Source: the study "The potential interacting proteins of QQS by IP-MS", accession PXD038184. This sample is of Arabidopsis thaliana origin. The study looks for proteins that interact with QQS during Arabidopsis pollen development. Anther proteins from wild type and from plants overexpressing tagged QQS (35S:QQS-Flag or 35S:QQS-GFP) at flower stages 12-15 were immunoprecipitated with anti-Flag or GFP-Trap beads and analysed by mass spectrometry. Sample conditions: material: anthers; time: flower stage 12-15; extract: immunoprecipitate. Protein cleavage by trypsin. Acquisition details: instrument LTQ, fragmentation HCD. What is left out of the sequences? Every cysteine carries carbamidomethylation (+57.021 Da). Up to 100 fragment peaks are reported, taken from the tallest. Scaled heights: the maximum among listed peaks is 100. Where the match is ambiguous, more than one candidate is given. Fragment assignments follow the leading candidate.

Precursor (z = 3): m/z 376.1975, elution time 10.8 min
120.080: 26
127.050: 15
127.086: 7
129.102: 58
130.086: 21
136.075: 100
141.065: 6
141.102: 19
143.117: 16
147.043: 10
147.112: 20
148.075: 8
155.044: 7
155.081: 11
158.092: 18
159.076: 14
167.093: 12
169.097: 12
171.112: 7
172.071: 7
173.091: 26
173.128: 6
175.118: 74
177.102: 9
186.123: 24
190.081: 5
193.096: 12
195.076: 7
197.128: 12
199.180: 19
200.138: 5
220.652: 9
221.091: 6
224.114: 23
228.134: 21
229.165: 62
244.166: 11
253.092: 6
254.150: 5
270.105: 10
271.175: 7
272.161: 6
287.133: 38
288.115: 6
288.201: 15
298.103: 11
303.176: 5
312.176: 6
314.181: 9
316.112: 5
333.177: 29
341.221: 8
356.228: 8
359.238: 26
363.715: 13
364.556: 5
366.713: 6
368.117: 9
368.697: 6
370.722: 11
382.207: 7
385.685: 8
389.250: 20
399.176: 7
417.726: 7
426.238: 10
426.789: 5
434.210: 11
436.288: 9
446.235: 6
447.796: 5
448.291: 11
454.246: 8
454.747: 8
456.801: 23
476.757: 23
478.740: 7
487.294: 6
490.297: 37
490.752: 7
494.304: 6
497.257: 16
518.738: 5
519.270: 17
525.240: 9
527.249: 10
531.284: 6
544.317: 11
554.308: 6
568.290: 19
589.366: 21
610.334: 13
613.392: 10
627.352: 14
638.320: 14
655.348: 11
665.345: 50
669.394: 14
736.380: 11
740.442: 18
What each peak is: 175.118 is y(1) | 303.176 is y(2) | 497.257 is y(4) | 568.290 is y(5) | 665.345 is y(6) | 333.177 is y(6)^2 | 736.380 is y(7) | 368.697 is y(7)^2 | 221.091 is b(2) | 158.092 is y(1)-NH3 | 193.096 is a(2) | 228.134 is internal GGI | 136.075 is imm Y
Proposed sequence: YGGIAPAGHQR
Confidence: secure
PTMs: none
Theoretical neutral mass: 1125.5679 Da
Error: +2.4 ppm
Bond coverage: 7 of 10
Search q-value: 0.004
Protein match: COP9 signalosome complex subunit 5a (CSN5A, Q8LAZ7)
Residues: 289-299
Stretches of unproven order: Y1-G2, G3-I4, G8-H9